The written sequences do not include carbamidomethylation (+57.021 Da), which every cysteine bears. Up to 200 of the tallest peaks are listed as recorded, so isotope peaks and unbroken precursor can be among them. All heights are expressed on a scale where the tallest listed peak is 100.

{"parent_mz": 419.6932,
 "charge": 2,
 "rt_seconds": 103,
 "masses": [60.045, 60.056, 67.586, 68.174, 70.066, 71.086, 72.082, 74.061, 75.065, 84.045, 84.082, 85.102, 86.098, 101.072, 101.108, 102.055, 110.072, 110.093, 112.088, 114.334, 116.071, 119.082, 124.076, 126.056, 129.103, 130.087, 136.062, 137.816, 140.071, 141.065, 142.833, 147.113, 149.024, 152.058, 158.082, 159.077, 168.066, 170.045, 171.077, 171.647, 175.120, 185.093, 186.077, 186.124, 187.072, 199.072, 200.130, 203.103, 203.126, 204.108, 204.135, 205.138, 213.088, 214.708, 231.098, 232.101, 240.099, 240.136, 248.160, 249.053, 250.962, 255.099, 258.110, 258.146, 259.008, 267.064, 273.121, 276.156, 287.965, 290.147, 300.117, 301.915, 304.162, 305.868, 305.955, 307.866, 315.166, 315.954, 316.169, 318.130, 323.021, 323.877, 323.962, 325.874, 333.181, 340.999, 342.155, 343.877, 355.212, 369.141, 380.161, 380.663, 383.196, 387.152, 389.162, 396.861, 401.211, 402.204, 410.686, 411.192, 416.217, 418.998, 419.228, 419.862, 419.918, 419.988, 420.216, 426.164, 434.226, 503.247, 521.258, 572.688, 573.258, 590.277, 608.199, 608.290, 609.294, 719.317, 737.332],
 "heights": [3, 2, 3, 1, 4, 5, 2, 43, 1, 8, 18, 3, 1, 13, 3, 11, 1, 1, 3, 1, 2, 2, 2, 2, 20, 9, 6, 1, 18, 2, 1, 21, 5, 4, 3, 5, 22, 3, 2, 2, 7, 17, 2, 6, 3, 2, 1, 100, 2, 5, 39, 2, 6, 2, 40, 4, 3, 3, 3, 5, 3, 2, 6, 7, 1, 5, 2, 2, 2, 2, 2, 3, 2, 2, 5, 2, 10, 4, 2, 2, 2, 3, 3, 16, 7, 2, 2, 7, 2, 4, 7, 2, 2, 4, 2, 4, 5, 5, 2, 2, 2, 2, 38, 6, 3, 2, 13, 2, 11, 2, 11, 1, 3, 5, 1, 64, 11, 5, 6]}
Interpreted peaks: 60.045 [S immonium], 74.061 [a1], 75.065 [a1 isotope], 84.045 [E-H2O immonium], 84.082 [K-NH3 immonium], 101.108 [K immonium], 102.055 [E immonium], 129.103 [y1-H2O], 130.087 [y1-NH3], 147.113 [y1], 159.077 [int EG-CO], 186.124 [y2-H2O], 187.072 [int EG], 203.103 [a2], 204.108 [a2 isotope], 204.135 [y2], 205.138 [y2 isotope], 213.088 [b2-H2O], 231.098 [b2], 232.101 [b2 isotope], 300.117 [b3-H2O], 315.166 [y3-H2O], 316.169 [y3-H2O isotope], 318.130 [b3], 333.181 [y3], 387.152 [b4-H2O], 410.686 [p-H2O²⁺], 416.217 [y4-H2O], 434.226 [y4], 503.247 [y5-H2O], 521.258 [y5], 590.277 [y6-H2O], 608.290 [y6], 609.294 [y6 isotope], 719.317 [y7-H2O], 737.332 [y7]
Call: TESSTEGK
Est. probability: 99%
Molecular formula: C32H55N9O17
Calculated mass: 837.3716 Da
Error: +0.3 ppm
Explained intensity: 58%
Cleavages seen: 7 of 7
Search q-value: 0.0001
Source protein: Matrin-3 (MATR3, P43243)
Protein's organism: Homo sapiens
Measured neutral mass: 837.372 Da
Stretches of unproven order: none

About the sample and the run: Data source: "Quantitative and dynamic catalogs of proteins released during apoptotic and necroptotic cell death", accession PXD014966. Species sampled: Homo sapiens. Sample conditions: time: 7 h; method: label-free. Cleavage enzyme: trypsin. Fragmentation: HCD.